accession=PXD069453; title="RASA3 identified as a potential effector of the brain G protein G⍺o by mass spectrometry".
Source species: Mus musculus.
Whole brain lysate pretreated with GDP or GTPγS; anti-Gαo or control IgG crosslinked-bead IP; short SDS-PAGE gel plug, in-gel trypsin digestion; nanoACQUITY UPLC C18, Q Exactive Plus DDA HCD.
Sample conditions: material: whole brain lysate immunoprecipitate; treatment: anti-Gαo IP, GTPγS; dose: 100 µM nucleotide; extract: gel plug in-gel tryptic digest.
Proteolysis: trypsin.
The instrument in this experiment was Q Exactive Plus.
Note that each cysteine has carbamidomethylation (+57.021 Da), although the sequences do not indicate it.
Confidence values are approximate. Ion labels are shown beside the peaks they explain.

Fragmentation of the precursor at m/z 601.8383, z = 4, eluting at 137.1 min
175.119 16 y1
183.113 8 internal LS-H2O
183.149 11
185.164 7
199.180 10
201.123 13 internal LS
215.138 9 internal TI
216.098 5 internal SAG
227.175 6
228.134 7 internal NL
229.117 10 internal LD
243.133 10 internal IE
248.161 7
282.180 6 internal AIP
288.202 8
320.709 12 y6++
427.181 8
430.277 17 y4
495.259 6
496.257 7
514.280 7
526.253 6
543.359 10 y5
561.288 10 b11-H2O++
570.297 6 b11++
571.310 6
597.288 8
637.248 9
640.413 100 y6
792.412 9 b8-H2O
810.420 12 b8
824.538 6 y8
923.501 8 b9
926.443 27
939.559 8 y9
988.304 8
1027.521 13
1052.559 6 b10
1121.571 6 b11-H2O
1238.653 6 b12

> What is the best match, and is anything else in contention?
RHLSSAGTIESVNLDAIPLAIAR (confidence 99%)

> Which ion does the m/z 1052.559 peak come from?
The peak at m/z 1052.559 is b10: the first 10 residues (RHLSSAGTIE), charge 1+.

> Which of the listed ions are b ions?
b8, b9, b10, b11 and b12.

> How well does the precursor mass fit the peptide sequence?
The theoretical m/z is 601.8381, which gives an error of +0.3 ppm.